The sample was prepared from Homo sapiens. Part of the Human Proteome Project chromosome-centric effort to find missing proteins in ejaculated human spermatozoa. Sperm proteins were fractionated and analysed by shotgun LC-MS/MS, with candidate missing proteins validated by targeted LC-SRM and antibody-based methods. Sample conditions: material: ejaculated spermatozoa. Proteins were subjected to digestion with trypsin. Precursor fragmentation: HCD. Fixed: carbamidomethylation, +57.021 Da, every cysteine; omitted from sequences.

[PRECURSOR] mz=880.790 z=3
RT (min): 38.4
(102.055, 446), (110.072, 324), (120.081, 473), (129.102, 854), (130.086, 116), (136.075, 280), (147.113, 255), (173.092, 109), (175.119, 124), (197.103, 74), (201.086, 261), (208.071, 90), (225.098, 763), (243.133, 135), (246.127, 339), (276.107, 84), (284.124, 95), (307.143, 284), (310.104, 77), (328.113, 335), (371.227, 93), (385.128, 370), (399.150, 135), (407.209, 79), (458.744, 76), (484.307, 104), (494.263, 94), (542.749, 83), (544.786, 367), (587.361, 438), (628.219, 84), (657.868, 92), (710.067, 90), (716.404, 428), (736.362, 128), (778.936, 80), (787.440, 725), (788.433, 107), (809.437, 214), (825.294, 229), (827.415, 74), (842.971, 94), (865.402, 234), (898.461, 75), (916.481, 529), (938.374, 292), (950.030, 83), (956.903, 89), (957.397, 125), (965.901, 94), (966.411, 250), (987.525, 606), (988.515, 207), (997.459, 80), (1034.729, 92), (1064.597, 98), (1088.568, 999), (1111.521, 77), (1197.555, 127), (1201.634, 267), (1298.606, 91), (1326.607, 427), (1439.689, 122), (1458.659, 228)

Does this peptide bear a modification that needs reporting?
Reportable modification: yes; cyclisation to pyroglutamate on the N-terminus.

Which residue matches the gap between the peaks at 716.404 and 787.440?
The match is alanine (A): gap 71.036, residue mass 71.037.

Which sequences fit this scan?
(-17.03)-QSEADNNTLKLELITAEAEGNRLK (confidence 0.99)

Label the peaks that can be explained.
y10 = 1088.568; y1-H2O = 129.102; y7 = 787.440; y9 = 987.525; y8 = 916.481; immonium E = 102.055; y5 = 587.361; y6 = 716.404; b12 = 1326.607; y10 2+ = 544.786; b3 = 328.113; b9-H2O = 938.374; y11 = 1201.634; internal EA = 201.086; y1 = 147.113; b8-H2O = 825.294; internal LE = 243.133; b4 = 399.150; b11 = 1197.555; b13 = 1439.689; y1-NH3 = 130.086; internal TA = 173.092; y9 2+ = 494.263; y15 2+ = 842.971; internal KLE = 371.227; y12 2+ = 657.868; b6 = 628.219; b10 2+ = 542.749; y17 2+ = 950.030; y14 2+ = 778.936; b3-H2O = 310.104; y8 2+ = 458.744; y8-H2O = 898.461; b15 2+ = 827.415

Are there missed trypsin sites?
It contains 2, located after K10 and R22.

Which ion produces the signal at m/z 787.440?
m/z 787.440 is due to y7, that is, the last 7 residues (AEGNRLK), charge 1+.

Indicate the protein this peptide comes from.
Testis-specific gene 10 protein (TSGA10, Q9BZW7), residues 433 to 456.